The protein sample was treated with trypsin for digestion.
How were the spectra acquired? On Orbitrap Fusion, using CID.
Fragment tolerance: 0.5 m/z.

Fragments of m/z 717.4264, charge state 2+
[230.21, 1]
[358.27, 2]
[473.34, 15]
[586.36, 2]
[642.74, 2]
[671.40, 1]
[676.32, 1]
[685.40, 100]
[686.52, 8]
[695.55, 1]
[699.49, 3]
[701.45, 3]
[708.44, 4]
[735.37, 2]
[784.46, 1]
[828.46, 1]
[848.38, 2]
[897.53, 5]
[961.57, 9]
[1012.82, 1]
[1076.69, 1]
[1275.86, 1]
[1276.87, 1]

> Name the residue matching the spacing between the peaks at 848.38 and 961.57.
Measured gap 113.19 versus residue mass 113.08: a match to leucine or isoleucine (L/I).

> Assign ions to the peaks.
473.34 y2, 586.36 y3, 699.49 y4, 735.37 b4, 848.38 b5, 961.57 b6, 708.44 p-H2O^2

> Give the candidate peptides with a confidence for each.
[TMT6plex]-QM[Oxidation]TELLPK[TMT6plex]
Certainty: firm
Alternative assignments: none

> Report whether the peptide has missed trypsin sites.
Missed sites: 0.

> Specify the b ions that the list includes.
b4, b5 and b6.